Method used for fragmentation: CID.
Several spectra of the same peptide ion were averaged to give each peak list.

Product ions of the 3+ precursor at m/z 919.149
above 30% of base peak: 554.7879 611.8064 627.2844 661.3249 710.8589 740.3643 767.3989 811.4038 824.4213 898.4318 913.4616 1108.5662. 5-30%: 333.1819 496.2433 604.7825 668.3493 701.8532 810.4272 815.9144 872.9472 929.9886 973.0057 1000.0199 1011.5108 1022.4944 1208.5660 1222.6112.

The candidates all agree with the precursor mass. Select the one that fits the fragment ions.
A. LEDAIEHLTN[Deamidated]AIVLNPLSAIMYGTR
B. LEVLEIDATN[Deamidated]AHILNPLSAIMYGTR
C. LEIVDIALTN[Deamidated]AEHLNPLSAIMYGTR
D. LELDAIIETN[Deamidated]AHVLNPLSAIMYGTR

A, that is, LEDAIEHLTN[Deamidated]AIVLNPLSAIMYGTR.

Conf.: very strong, 99%
Fragment ions:
1108.5662 → y10
710.8589 → b13++
554.7879 → y10++
824.4213 → b15++
767.3989 → b14++
913.4616 → prec-NH3+++
898.4318 → y8
811.4038 → y7
627.2844 → y5
740.3643 → y6
661.3249 → b12++
611.8064 → y11++
1222.6112 → y11
973.0057 → b18++
668.3493 → y12++
496.2433 → y4
1208.5660 → b11
815.9144 → b15-NH3++
872.9472 → b16++
701.8532 → b13-H2O++
604.7825 → b11++
333.1819 → y3
1011.5108 → y9
1022.4944 → b9